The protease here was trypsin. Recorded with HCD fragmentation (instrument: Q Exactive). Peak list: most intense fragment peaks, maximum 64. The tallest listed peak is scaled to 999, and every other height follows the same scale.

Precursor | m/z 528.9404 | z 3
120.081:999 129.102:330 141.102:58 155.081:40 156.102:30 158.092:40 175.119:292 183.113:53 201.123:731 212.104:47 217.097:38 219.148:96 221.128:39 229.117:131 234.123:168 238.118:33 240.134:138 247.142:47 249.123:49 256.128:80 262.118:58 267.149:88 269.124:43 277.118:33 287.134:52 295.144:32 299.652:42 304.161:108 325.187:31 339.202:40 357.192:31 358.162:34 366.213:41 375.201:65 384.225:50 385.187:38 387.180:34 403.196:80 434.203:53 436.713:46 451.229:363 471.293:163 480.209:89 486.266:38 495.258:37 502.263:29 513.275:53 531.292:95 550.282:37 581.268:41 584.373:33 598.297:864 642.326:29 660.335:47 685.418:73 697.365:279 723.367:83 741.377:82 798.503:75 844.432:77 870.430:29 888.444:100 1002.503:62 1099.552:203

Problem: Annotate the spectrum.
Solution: y1 +R at 175.119 | y2 +E at 304.161 | y3 +F at 451.229 | y4 +F at 598.297 | y4(2+) at 299.652 | y5 +V at 697.365 | y6 +F at 844.432 | y8 +GT at 1002.503 | y9 +P at 1099.552 | y9(2+) at 550.282 | b2 +DL at 229.117 | b3 +E at 358.162 | b7 at 741.377 | b8 +F at 888.444 | y1-NH3 at 158.092 | y2-NH3 at 287.134 | y3-NH3 at 434.203 | y4-NH3 at 581.268 | b7-H2O at 723.367 | b8-H2O at 870.430 | a2 at 201.123 | PG internal at 155.081 | FV-CO internal at 219.148 | TF-CO internal at 221.128 | PGT-H2O internal at 238.118 | FV internal at 247.142 | TF internal at 249.123 | PGT internal at 256.128 | FF-CO internal at 267.149 | FE internal at 277.118 | FF internal at 295.144 | KPGT internal at 384.225 | PGTF internal at 403.196 | TFVF internal at 495.258 | PGTFV internal at 502.263 | imm(F) at 120.081

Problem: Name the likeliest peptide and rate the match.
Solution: DLEKPGTFVFFER (0.99)

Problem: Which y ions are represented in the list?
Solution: y1, y2, y3, y4, y5, y6, y8 and y9.

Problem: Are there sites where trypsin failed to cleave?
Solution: Missed sites: 0.

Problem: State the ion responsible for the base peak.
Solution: m/z 120.081 is labelled imm(F), which refers to the immonium ion of phenylalanine.